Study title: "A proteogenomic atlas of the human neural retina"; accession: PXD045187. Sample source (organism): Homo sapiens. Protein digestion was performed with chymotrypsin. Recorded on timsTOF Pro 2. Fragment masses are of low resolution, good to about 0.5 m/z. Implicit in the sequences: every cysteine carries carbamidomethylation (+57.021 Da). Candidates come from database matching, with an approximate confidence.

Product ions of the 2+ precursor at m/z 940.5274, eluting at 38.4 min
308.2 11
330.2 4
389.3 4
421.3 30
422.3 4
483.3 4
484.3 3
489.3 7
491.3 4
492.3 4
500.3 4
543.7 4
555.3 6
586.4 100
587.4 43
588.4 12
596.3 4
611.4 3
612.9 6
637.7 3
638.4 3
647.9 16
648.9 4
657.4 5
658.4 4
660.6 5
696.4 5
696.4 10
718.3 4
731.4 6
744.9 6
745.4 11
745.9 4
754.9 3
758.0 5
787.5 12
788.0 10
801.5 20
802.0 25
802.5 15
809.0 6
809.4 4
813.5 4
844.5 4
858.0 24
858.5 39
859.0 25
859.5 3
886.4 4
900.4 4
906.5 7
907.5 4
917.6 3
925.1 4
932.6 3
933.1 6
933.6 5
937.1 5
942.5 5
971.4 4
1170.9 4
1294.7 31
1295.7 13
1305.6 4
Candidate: SPQGLKPVVSTEAPPIIF [0.98]
Elemental formula: C88H142N20O25; Calculated monoisotopic mass: 1879.0455 Da; Share of listed intensity explained: 44%; Cleavages seen: 8 of 17; Protein: Cytochrome c oxidase subunit 7A2-like, mitochondrial (COX7A2L, O14548); Taxon: Homo sapiens; Measured neutral mass: 1879.040 Da; Residues whose order the peaks leave open: S1-L5, P7-V9, S10-E12, P15-I16
Peak identities:
m/z 483.3: b5
m/z 489.3: y4
m/z 586.4: y5
m/z 587.4: y5 13C
m/z 611.4: b6
m/z 647.9: b13(2+)
m/z 657.4: y6
m/z 696.4: b14(2+)
m/z 801.5: b16(2+)
m/z 858.0: b17(2+)
m/z 906.5: b9
m/z 907.5: b9 13C
m/z 1294.7: b13
m/z 1295.7: b13 13C